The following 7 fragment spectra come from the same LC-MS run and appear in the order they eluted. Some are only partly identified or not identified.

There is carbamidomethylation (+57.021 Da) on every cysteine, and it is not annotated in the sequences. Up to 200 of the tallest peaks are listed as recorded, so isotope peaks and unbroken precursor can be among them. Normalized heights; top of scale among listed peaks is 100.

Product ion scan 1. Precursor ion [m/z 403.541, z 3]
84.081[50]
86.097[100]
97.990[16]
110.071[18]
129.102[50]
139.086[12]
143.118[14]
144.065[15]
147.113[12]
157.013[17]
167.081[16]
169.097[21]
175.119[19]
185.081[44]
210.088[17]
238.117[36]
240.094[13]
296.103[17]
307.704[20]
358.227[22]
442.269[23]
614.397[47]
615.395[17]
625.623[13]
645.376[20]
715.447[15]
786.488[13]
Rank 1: ASS[Phospho]PATPTLKR
Chance of being right: 0.60
Alternatives: AS[Phospho]SPATPTLKR 0.40
The peaks do not settle the modification site.
Ion assignments for the leading candidate: 175.12 [y1], 614.40 [y5], 307.70 [y5++], 715.45 [y6], 358.23 [y6++], 786.49 [y7], 442.27 [y8++], 84.08 [immonium K-NH3], 86.10 [immonium L/I], 615.40 [y5 13C]

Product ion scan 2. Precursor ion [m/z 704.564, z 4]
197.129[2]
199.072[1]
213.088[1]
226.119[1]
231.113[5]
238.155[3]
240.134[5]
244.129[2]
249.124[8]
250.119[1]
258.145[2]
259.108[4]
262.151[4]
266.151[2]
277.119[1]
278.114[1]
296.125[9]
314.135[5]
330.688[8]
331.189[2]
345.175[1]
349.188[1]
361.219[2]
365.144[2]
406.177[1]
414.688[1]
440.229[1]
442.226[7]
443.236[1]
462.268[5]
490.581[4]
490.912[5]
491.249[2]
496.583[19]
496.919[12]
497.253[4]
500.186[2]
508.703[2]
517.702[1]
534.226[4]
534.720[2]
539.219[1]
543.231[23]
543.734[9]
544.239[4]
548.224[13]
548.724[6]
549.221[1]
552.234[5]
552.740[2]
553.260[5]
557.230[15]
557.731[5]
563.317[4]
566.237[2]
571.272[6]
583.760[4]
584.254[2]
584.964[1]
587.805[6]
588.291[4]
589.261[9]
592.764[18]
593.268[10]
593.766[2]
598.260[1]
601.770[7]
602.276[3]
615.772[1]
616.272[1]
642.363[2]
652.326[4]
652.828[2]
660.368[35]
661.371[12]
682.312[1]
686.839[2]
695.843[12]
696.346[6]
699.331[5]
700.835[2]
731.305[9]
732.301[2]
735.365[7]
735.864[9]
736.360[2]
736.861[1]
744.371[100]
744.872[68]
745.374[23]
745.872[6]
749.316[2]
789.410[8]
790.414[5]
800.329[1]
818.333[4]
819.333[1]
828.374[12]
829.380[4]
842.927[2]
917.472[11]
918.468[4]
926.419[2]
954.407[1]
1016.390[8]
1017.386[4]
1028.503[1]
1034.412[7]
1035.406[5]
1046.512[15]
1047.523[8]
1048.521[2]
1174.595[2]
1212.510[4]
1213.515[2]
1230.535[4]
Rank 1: EFDKNDSES[Phospho]PVPSEKEQEPTTVSR
Chance of being right: 0.70
Alternatives: EFDKNDS[Phospho]ESPVPSEKEQEPTTVSR 0.30
The peaks do not settle the modification site.
Ion assignments for the leading candidate: 262.15 [y2], 361.22 [y3], 462.27 [y4], 563.32 [y5], 660.37 [y6], 330.69 [y6++], 789.41 [y7], 917.47 [y8], 1046.51 [y9], 1174.60 [y10], 587.81 [y10++], 652.33 [y11++], 695.84 [y12++], 744.37 [y13++], 496.58 [y13+++], 277.12 [b2], 749.32 [b6], 642.36 [y6-H2O], 1028.50 [y9-H2O], 686.84 [y12-H2O++], 735.37 [y13-H2O++], 735.86 [y13-NH3++], 259.11 [b2-H2O], 731.31 [b6-H2O], 818.33 [b7-H2O], 1034.41 [b9-H3PO4], 517.70 [b9-H3PO4++], 566.24 [b10-H3PO4++], 1230.54 [b11-H3PO4], 615.77 [b11-H3PO4++], 249.12 [a2], 197.13 [PV internal], 240.13 [EK-H2O internal], 244.13 [DK internal], 258.15 [EK internal], 296.13 [PSE-H2O internal], 314.14 [PSE internal], 345.18 [SEK internal], 442.23 [PSEK internal], 571.27 [PSEKE internal], 699.33 [PSEKEQ internal], 331.19 [y6++ 13C], 496.92 [y13+++ 13C], 497.25 [y13+++ 13C2], 616.27 [b11-H3PO4++ 13C], 652.83 [y11++ 13C], 661.37 [y6 13C], 696.35 [y12++ 13C], 736.36 [y13-NH3++ 13C], 736.86 [y13-NH3++ 13C2], 744.87 [y13++ 13C], 745.37 [y13++ 13C2], 745.87 [y13++ 13C3], 790.41 [y7 13C], 819.33 [b7-H2O 13C], 918.47 [y8 13C], 1035.41 [b9-H3PO4 13C], 1047.52 [y9 13C], 1048.52 [y9 13C2]

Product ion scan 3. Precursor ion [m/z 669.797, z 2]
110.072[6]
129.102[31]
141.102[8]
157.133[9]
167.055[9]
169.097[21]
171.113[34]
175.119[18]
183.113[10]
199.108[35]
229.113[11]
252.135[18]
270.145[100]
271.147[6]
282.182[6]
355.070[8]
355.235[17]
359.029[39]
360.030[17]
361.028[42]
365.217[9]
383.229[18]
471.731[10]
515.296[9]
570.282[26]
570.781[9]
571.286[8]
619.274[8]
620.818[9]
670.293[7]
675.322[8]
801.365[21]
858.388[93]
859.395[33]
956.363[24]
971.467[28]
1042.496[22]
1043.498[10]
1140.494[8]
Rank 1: TPALGGS[Phospho]CGPSVR
Chance of being right: 0.99
Alternatives: none found
Ion assignments: 175.12 [y1], 515.30 [y5], 675.32 [y6], 956.36 [y9], 1140.49 [y11], 619.27 [y12++], 199.11 [b2], 270.15 [b3], 383.23 [b4], 801.37 [y8-H3PO4], 858.39 [y9-H3PO4], 971.47 [y10-H3PO4], 570.28 [y12-H3PO4++], 252.14 [b3-H2O], 365.22 [b4-H2O], 171.11 [a2], 355.24 [a4], 141.10 [PA-CO internal], 169.10 [PA internal], 282.18 [PAL internal], 271.15 [b3 13C], 570.78 [y12-H3PO4++ 13C], 571.29 [y12-H3PO4++ 13C2], 859.40 [y9-H3PO4 13C]

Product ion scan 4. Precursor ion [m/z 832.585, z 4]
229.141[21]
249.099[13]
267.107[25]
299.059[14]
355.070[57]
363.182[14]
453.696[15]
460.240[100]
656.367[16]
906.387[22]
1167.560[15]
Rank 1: EHFEPEDDHSHVVGSQEYS[Phospho]ASGS[Phospho]PVPSEK
Chance of being right: 0.10
Alternatives: EHFEPEDDHSHVVGSQEYSAS[Phospho]GS[Phospho]PVPSEK 0.10; EHFEPEDDHS[Phospho]HVVGSQEYSASGS[Phospho]PVPSEK 0.10; EHFEPEDDHSHVVGS[Phospho]QEYSASGS[Phospho]PVPSEK 0.10; another sequence or form 0.60
The peaks do not settle the modification site.
Ion assignments for the leading candidate: 363.18 [y3], 460.24 [y4], 656.37 [y6], 267.11 [b2], 249.10 [b2-H2O]

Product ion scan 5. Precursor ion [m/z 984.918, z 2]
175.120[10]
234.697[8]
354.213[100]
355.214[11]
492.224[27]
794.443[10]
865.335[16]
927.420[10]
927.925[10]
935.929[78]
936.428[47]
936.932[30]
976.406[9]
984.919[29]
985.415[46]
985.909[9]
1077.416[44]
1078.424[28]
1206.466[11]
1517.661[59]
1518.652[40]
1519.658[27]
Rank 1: KAAT[Phospho]PTLEPDEEDAMDR
Chance of being right: 0.90
Alternatives: none found
Ion assignments: 175.12 [y1], 492.22 [y4], 865.34 [y7], 1077.42 [y9], 1206.47 [y10], 1517.66 [y13], 354.21 [b4-H3PO4], 794.44 [b8-H3PO4], 935.93 [p-H3PO4++], 976.41 [p-NH3++], 984.92 [p++], 355.21 [b4-H3PO4 13C], 936.43 [p-H3PO4++ 13C], 936.93 [p-H3PO4++ 13C2], 985.42 [p++ 13C], 985.91 [p++ 13C2], 1078.42 [y9 13C], 1518.65 [y13 13C], 1519.66 [y13 13C2]

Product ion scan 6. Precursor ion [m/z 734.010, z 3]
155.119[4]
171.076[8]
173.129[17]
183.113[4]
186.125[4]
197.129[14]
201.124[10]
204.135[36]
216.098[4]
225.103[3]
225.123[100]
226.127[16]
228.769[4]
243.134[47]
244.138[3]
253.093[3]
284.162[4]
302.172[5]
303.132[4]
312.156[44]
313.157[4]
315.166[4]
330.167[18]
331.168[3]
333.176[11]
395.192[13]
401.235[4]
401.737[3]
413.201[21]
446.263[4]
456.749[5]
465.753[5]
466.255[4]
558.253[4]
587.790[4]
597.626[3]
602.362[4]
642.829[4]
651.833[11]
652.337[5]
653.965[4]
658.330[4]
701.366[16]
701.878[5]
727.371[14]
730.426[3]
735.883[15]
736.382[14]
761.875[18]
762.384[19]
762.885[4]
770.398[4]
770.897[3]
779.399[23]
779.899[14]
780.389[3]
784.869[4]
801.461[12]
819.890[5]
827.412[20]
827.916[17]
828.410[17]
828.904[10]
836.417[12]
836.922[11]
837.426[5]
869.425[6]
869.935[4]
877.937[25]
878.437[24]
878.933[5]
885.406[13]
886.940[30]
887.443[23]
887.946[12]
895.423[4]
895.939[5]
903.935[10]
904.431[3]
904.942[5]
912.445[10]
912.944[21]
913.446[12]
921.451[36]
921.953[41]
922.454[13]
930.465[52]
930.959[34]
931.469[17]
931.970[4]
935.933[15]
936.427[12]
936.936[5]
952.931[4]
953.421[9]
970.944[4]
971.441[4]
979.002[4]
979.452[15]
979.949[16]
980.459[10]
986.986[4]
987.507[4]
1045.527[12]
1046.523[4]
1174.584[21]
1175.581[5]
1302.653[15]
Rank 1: [Acetyl]-SLSTNSS[Phospho]VKEDEAQRIEGK
Chance of being right: 0.98
Alternatives: none found
Ion assignments: 204.14 [y2], 333.18 [y3], 446.26 [y4], 602.36 [y5], 730.43 [y6], 801.46 [y7], 401.24 [y7++], 465.75 [y8++], 1045.53 [y9], 1174.58 [y10], 587.79 [y10++], 1302.65 [y11], 651.83 [y11++], 701.37 [y12++], 784.87 [y13++], 885.41 [y15++], 935.93 [y16++], 979.45 [y17++], 243.13 [b2], 330.17 [b3], 186.13 [y2-H2O], 315.17 [y3-H2O], 456.75 [y8-H2O++], 642.83 [y11-H2O++], 735.88 [y13-H3PO4++], 779.40 [y14-H3PO4++], 836.42 [y15-H3PO4++], 886.94 [y16-H3PO4++], 930.47 [y17-H3PO4++], 970.94 [y17-NH3++], 986.99 [y18-H3PO4++], 225.12 [b2-H2O], 312.16 [b3-H2O], 413.20 [b4-H2O], 302.17 [a3], 173.13 [LS-CO internal], 183.11 [LS-H2O internal], 201.12 [LS internal], 216.10 [TN internal], 303.13 [STN internal], 226.13 [b2-H2O 13C], 244.14 [b2 13C], 313.16 [b3-H2O 13C], 331.17 [b3 13C], 401.74 [y7++ 13C], 466.26 [y8++ 13C], 652.34 [y11++ 13C], 736.38 [y13-H3PO4++ 13C], 779.90 [y14-H3PO4++ 13C], 836.92 [y15-H3PO4++ 13C], 837.43 [y15-H3PO4++ 13C2], 887.44 [y16-H3PO4++ 13C], 887.95 [y16-H3PO4++ 13C2], 930.96 [y17-H3PO4++ 13C], 931.47 [y17-H3PO4++ 13C2], 931.97 [y17-H3PO4++ 13C3], 936.43 [y16++ 13C], 936.94 [y16++ 13C2], 971.44 [y17-NH3++ 13C], 979.95 [y17++ 13C], 980.46 [y17++ 13C2], 1046.52 [y9 13C], 1175.58 [y10 13C]

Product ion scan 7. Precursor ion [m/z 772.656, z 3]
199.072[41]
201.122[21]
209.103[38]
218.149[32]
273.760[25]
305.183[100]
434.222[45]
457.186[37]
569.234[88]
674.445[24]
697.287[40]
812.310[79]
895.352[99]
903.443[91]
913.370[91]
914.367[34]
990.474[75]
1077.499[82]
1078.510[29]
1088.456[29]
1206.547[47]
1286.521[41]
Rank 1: AHSSDAQDTVESSAS[Phospho]DTLESAK
Chance of being right: 0.80
Alternatives: AHSSDAQDTVESSASDT[Phospho]LESAK 0.15
The peaks do not settle the modification site.
Ion assignments for the leading candidate: 218.15 [y2], 305.18 [y3], 434.22 [y4], 1088.46 [y10], 209.10 [b2], 569.23 [b6], 697.29 [b7], 812.31 [b8], 913.37 [b9], 457.19 [b9++], 201.12 [y2-NH3], 903.44 [y9-H3PO4], 990.47 [y10-H3PO4], 1077.50 [y11-H3PO4], 1206.55 [y12-H3PO4], 1286.52 [y12-H2O], 895.35 [b9-H2O], 914.37 [b9 13C], 1078.51 [y11-H3PO4 13C]

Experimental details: Source organism: Caenorhabditis elegans. Conditions of this sample: material: whole animals, neuronal proteins labelled by TurboID; genotype: pkc-1(nj3) loss of function; pan-neuronal TurboID; time: young adult; extract: streptavidin-enriched proteins, phosphopeptides. For digestion, trypsin was used. Acquired on Q Exactive HF with HCD.